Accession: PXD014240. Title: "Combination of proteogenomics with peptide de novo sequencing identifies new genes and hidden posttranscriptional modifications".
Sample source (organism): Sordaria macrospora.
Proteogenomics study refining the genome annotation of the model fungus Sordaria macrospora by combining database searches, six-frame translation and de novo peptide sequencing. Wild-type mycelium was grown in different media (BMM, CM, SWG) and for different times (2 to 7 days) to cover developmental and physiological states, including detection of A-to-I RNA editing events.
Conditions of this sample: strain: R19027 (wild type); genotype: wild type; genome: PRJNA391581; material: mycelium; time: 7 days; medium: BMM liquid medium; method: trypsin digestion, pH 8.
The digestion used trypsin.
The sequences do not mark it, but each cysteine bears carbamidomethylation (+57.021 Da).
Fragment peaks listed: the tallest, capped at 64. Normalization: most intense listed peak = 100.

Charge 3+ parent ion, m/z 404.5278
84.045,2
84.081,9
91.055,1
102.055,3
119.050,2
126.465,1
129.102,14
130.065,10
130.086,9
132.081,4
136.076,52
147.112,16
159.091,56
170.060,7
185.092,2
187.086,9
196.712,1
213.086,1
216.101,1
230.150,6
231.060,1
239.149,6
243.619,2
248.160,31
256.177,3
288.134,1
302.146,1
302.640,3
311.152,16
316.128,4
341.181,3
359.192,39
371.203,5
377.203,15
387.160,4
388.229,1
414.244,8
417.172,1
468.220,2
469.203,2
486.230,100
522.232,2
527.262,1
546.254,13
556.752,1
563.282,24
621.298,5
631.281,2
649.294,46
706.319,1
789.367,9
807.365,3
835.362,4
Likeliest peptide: VRDDYWETK [near certain]
Modified residues: none | Elemental formula: C54H78N14O18 | Calculated monoisotopic mass: 1210.5619 Da | Mass error: -0.2 ppm | Explained intensity: 84% | Bond coverage: 8 of 8 | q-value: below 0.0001 | From protein: RSC complex subunit Rsc7 (SMACR_02795, A0A8S9A1W3) | Position in protein: 275-283 | Species: Sordaria macrospora
Annotation: 84.045 (immonium E-H2O); 84.081 (immonium K-NH3); 102.055 (immonium E); 129.102 (y1-H2O); 130.086 (y1-NH3); 136.076 (immonium Y); 147.112 (y1); 159.091 (immonium W); 230.150 (y2-H2O); 231.060 (int(DD)); 239.149 (b2-NH3); 243.619 (b4++); 248.160 (y2); 256.177 (b2); 288.134 (int(WE-CO)); 316.128 (int(WE)); 359.192 (y3-H2O); 371.203 (b3); 377.203 (y3); 387.160 (int(RDD)); 468.220 (b4-H2O); 469.203 (b4-NH3); 486.230 (b4); 546.254 (y4-NH3); 556.752 (y8++); 563.282 (y4); 621.298 (a5); 631.281 (b5-H2O); 649.294 (b5)